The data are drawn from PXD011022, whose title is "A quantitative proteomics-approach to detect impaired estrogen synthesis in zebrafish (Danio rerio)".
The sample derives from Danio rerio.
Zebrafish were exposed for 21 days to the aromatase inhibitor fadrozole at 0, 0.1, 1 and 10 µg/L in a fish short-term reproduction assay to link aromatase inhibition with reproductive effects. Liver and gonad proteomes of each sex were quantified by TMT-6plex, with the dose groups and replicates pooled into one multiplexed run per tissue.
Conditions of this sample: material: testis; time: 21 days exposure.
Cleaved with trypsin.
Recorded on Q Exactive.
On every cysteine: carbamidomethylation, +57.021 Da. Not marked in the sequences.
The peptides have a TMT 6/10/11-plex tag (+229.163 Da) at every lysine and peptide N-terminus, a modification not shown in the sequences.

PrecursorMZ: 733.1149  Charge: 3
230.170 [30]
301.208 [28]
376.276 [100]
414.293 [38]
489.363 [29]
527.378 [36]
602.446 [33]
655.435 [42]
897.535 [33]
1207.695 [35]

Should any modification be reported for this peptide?
No, none.

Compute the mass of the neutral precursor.
2196.323 Da; that is (m/z − 1.00728) times 3.

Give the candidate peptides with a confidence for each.
ALIQQGGLQSIEQLIK (confidence 99%)

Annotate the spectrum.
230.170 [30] cleaved tag
301.208 [28] b1
376.276 [100] y1
414.293 [38] b2
489.363 [29] y2
527.378 [36] b3
602.446 [33] y3
655.435 [42] b4
897.535 [33] b7
1207.695 [35] b10-H2O

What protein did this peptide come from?
Programmed cell death 6-interacting protein (pdcd6ip, A0A8M2B6D5), residues 425 to 440.

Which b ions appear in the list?
b1, b2, b3, b4 and b7.